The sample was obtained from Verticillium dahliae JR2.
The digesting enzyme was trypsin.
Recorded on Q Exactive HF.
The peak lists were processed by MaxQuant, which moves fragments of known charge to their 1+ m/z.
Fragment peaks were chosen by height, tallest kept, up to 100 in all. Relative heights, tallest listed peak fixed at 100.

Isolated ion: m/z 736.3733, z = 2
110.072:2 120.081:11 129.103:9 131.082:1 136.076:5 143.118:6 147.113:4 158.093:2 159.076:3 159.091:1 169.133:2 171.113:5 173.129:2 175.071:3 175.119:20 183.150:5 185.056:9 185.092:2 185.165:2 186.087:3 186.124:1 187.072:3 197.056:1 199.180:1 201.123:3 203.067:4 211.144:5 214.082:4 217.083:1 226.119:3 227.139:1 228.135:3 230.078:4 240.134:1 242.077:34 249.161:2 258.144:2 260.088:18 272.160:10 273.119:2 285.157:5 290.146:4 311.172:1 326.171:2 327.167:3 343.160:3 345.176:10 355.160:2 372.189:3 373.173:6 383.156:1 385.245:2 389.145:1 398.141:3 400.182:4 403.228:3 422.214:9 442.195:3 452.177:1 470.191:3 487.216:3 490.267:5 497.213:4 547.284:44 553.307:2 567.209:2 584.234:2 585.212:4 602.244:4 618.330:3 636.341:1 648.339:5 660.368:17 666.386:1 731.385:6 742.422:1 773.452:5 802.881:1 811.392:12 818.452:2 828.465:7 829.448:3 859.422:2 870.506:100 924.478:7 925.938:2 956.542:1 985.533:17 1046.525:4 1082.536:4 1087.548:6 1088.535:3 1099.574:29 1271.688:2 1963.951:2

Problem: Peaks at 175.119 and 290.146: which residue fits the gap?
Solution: A residue mass of 115.027, that of aspartate (D), matches the observed gap of 115.027.

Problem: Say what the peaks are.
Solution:
- 175.119: y(1)
- 290.146: y(2)
- 403.228: y(3)
- 490.267: y(4)
- 547.284: y(5)
- 660.368: y(6)
- 773.452: y(7)
- 870.506: y(8)
- 985.533: y(9)
- 1099.574: y(10)
- 203.067: b(2)
- 260.088: b(3)
- 373.173: b(4)
- 487.216: b(5)
- 602.244: b(6)
- 158.093: y(1)-NH3
- 273.119: y(2)-NH3
- 185.056: b(2)-H2O
- 242.077: b(3)-H2O
- 355.160: b(4)-H2O
- 470.191: b(5)-NH3
- 584.234: b(6)-H2O
- 585.212: b(6)-NH3
- 175.071: a(2)
- 345.176: a(4)
- 143.118: int. GL-CO
- 171.113: int. GL
- 173.129: int. SI-CO
- 183.150: int. PL-CO
- 201.123: int. SI
- 211.144: int. PL
- 228.135: int. LN
- 230.078: int. ND
- 240.134: int. SGL-H2O
- 258.144: int. SGL
- 285.157: int. GLN
- 326.171: int. DPL
- 343.160: int. LND
- 372.189: int. SGLN
- 400.182: int. GLND

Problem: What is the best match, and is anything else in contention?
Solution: DSGLNDPLLGSIDR
Confidence: 0.99

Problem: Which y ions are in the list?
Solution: y1, y2, y3, y4, y5, y6, y7, y8, y9 and y10.

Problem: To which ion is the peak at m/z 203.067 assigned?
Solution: At m/z 203.067 the ion is b(2), which denotes the first 2 residues (DS), charge 1+.

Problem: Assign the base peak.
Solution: The peak at m/z 870.506 comes from y(8), that is, the last 8 residues (PLLGSIDR), charge 1+.

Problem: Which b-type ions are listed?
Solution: b2, b3, b4, b5 and b6.